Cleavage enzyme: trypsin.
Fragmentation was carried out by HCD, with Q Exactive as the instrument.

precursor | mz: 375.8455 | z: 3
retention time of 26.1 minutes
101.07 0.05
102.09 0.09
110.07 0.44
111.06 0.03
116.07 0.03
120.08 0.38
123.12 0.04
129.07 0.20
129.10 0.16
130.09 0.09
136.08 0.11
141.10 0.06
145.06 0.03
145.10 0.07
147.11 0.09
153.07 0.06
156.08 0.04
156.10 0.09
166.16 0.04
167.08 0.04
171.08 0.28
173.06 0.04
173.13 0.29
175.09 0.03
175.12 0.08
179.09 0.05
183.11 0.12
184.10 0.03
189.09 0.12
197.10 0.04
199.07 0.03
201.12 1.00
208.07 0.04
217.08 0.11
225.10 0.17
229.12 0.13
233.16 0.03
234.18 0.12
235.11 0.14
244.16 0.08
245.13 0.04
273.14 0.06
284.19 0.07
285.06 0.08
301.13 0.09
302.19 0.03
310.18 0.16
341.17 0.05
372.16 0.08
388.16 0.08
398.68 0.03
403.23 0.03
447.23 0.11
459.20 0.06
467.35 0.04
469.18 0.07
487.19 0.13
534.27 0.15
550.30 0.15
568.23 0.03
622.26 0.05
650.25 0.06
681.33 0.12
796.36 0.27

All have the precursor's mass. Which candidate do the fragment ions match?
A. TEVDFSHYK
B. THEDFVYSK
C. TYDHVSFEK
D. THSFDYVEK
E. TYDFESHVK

Answer: A

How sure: 0.98
Peak assignments: 110.07 is imm H, 120.08 is imm F, 129.10 is y1-H2O, 130.09 is y1-NH3, 136.08 is imm Y, 147.11 is y1, 310.18 is y2, 341.17 is y5^2, 372.16 is internal FSH, 388.16 is internal SHY, 398.68 is y6^2, 447.23 is y3, 487.19 is internal DFSH, 534.27 is y4, 681.33 is y5, 796.36 is y6